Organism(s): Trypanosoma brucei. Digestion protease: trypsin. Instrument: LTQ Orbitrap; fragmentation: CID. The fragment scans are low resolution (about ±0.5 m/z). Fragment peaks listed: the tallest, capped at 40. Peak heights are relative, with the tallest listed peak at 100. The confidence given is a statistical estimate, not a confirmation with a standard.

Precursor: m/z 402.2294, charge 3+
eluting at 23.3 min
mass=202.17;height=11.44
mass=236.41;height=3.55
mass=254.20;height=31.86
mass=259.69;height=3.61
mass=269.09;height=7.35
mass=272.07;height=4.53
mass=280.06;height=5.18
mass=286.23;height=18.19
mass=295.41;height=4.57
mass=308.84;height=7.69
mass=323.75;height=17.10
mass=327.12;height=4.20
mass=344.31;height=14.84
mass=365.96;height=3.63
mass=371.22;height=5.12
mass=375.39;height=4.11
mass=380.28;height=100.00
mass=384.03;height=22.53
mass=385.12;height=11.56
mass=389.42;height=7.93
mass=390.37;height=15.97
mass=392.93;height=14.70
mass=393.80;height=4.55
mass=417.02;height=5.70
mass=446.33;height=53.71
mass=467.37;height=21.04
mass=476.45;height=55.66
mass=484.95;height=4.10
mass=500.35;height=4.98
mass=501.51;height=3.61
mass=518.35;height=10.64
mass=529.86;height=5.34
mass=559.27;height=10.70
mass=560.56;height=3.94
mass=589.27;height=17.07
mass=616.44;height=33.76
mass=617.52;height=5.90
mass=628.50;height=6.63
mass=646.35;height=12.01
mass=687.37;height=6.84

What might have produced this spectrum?
RPYTAGLGLEK 99%

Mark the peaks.
380.28: b_7^2 | 476.45: y_9^2 | 446.33: y_4 | 616.44: y_6 | 254.20: b_2 | 467.37: y_9-18^2 | 286.23: b_5-18^2 | 323.75: b_6^2 | 589.27: b_5 | 344.31: y_7^2 | 646.35: b_6 | 559.27: y_5 | 518.35: b_4 | 308.84: y_6^2 | 687.37: y_7 | 617.52: y_6 M+1 | 529.86: b_10^2 | 500.35: b_4-18 | 295.41: b_5^2 | 259.69: b_4^2

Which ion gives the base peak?
m/z 380.28 = b_7^2; the first 7 residues (RPYTAGL), charge 2+.

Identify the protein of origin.
Dihydrolipoyl dehydrogenase (Q04933), residues 286 to 296.

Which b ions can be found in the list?
b2, b4, b5, b6, b7 and b10.

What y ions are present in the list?
y4, y5, y6, y7 and y9.